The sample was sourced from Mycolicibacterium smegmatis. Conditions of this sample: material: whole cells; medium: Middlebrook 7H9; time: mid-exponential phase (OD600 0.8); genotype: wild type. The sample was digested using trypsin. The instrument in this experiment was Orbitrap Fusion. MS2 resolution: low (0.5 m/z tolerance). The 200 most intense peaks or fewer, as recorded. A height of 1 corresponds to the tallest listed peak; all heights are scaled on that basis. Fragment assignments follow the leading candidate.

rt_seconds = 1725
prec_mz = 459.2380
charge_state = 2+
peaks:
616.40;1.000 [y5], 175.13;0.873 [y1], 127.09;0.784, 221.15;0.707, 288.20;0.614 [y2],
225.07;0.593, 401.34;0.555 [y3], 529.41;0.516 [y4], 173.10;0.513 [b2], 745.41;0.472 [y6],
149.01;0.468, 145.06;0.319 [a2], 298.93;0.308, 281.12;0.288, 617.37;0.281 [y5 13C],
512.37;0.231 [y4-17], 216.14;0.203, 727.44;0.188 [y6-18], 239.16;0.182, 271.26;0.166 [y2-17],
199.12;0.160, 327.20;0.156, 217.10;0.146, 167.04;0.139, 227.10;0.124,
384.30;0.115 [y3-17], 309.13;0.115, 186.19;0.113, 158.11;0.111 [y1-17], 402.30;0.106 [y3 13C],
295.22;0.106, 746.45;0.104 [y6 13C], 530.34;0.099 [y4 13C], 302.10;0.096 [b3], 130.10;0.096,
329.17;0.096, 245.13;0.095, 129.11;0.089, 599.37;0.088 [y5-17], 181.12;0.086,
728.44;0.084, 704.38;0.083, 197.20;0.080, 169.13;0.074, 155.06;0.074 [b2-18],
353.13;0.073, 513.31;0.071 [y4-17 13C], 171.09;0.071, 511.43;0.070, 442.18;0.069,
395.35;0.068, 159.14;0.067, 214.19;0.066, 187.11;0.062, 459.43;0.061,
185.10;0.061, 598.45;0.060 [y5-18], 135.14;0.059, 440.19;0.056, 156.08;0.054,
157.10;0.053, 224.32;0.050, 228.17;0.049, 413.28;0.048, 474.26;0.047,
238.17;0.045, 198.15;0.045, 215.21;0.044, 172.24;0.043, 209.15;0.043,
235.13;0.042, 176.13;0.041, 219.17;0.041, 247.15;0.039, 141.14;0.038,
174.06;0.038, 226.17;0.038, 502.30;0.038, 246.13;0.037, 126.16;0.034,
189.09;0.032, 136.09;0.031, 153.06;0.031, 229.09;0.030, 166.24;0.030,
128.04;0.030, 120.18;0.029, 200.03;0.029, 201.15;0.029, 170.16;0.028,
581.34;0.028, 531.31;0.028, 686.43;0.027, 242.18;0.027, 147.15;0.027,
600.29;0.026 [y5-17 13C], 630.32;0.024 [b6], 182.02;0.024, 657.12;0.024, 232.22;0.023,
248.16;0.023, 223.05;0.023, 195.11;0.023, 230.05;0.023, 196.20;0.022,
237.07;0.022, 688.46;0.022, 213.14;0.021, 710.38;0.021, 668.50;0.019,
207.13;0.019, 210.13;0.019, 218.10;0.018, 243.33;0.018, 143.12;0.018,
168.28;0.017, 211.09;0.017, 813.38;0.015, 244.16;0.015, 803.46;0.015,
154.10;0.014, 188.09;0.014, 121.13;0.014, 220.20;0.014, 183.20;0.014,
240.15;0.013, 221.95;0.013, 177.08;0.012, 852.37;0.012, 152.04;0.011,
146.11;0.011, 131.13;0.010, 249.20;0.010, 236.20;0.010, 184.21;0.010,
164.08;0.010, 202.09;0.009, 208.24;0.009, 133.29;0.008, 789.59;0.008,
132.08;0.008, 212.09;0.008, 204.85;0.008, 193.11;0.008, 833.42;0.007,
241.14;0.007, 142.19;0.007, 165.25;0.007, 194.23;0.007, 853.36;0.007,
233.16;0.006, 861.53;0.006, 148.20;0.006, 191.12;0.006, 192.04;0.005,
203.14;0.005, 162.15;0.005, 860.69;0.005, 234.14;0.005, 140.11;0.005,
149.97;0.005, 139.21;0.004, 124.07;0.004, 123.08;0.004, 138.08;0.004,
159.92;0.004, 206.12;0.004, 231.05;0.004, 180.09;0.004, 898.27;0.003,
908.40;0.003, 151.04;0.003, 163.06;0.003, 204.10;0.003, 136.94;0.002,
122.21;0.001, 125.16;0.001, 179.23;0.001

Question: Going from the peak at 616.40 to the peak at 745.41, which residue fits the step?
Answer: With a residue mass of 129.04, glutamate (E) matches the gap of 129.01.

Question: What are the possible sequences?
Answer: GDESQILR
How sure: secure

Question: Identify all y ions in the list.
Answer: y1, y2, y3, y4, y5 and y6.